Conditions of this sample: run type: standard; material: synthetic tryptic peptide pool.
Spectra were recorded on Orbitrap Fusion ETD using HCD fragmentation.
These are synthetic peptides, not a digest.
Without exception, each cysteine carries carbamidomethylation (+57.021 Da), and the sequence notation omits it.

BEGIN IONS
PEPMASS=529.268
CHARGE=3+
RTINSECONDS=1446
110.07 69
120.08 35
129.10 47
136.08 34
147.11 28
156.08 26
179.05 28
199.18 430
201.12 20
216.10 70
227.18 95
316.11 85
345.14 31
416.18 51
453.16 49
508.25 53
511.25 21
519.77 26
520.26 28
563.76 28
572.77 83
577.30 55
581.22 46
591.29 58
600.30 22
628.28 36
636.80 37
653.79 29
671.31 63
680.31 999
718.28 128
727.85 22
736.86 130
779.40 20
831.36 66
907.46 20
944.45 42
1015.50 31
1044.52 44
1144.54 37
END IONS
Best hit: LISQEALLHQHHC 0.99
Elemental formula: C68H108N22O20S; Theoretical neutral mass: 1584.7831 Da; Explained intensity: 84%; Bonds covered: 12 of 12; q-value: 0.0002; Observed mass: 1584.782 Da; Peptide ends: one end was not made by the enzyme; Order taken from the database: none
Assignments:
* 680.31 = y11++
* 199.18 = a2
* 736.86 = y12++
* 718.28 = y5
* 227.18 = b2
* 316.11 = y2
* 572.77 = y9++
* 216.10 = internal SQ
* 110.07 = immonium H
* 831.36 = y6
* 671.31 = y11-H2O++
* 508.25 = y8++
* 416.18 = internal SQEA
* 453.16 = y3
* 581.22 = y4
* 944.45 = y7
* 636.80 = y10++
* 1144.54 = y9
* 628.28 = y10-NH3++
* 345.14 = internal SQE
* 179.05 = y1
* 563.76 = y9-H2O++
* 727.85 = y12-H2O++
* 201.12 = internal IS